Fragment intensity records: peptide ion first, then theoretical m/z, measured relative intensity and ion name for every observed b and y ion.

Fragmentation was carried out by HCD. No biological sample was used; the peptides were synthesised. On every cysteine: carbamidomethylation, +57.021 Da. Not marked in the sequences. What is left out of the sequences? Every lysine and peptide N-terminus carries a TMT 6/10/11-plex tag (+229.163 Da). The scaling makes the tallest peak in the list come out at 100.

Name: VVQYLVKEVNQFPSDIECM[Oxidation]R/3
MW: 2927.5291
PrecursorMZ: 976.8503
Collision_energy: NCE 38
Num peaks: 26
175.119 30 y1
322.154 3 y2
329.239 100 b1
428.307 50 b2
482.185 8 y3
556.366 43 b3
611.228 2 y4
644.923 38 b7^2
709.445 71 b8^2
719.429 32 b4
724.312 11 y5
758.979 33 b9^2
816.000 44 b10^2
832.513 33 b5
880.030 61 b11^2
931.581 29 b6
953.564 37 b12^2
1023.423 12 y8
1045.606 3 b14^2
1103.120 21 b15^2
1159.662 3 b16^2
1170.492 3 y9
1224.183 4 b17^2
1288.839 3 b7
1377.716 2 b19^2
1417.882 2 b8

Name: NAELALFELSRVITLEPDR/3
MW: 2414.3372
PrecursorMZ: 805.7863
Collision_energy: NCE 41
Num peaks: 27
175.119 100 y1
290.146 2 y2
344.213 23 b1
387.199 65 y3
415.250 13 b2
516.241 3 y4
544.293 35 b3
629.325 3 y5
649.875 6 y11^2
657.377 25 b4
728.414 37 b5
730.373 9 y6
737.417 4 b11^2
786.951 2 b12^2
787.930 2 y13^2
841.498 21 b6
843.457 10 y7
844.473 8 y14^2
894.017 3 b14^2
936.533 2 y16^2
942.525 7 y8
950.559 2 b15^2
988.567 4 b7
1015.080 1 b16^2
1036.573 1 y18^2
1117.609 5 b8
1121.120 3 b18^2

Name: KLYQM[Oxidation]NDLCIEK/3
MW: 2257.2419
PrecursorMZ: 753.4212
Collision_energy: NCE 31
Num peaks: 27
294.218 7 b1^2
350.760 12 b2^2
376.276 36 y1
389.720 6 y4^2
432.291 23 b3^2
446.262 3 y5^2
496.321 39 b4^2
505.318 67 y2
569.838 14 b5^2
587.428 8 b1
618.402 50 y3
626.860 12 b6^2
684.373 100 b7^2
700.512 6 b2
740.915 37 b8^2
778.433 79 y4
820.931 22 b9^2
877.473 9 b10^2
891.517 51 y5
941.994 10 b11^2
991.634 10 b4
1006.544 18 y6
1120.587 17 y7
1267.622 2 y8
1367.739 2 b7
1480.823 3 b8
1882.981 2 b11

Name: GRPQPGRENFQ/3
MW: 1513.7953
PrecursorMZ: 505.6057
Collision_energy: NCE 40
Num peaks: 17
147.076 71 y1
222.150 40 b2^2
270.676 14 b3^2
287.192 12 b1
294.145 29 y2
334.706 38 b4^2
411.743 31 b6^2
424.206 7 y7^2
443.293 12 b2
537.230 10 y4
540.346 57 b3
554.315 19 b8^2
611.336 10 b9^2
614.813 7 y10^2
750.353 17 y6
847.406 100 y7
1072.517 33 y9

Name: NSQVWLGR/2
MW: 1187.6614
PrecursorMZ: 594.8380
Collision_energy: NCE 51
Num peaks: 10
175.119 49 y1
232.140 14 y2
344.213 29 b1
345.224 9 y3
431.245 40 b2
531.304 47 y4
559.304 100 b3
630.372 21 y5
658.372 20 b4
845.463 4 y7

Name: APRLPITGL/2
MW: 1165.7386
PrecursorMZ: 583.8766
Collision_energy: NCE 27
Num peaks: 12
189.123 25 y2
290.171 62 y3
301.207 100 b1
334.226 12 b4^2
439.295 38 b6^2
489.819 62 b7^2
500.308 38 y5
518.329 62 b8^2
613.392 25 y6
667.445 12 b4
866.546 75 y8
877.582 25 b6

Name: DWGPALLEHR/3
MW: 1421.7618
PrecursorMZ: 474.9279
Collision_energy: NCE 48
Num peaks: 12
156.593 2 y2^2
175.119 51 y1
312.178 48 y2
345.197 87 b1
441.220 14 y3
531.276 31 b2
554.305 17 y4
588.298 100 b3
667.389 7 y5
685.351 10 b4
738.426 6 y6
756.388 10 b5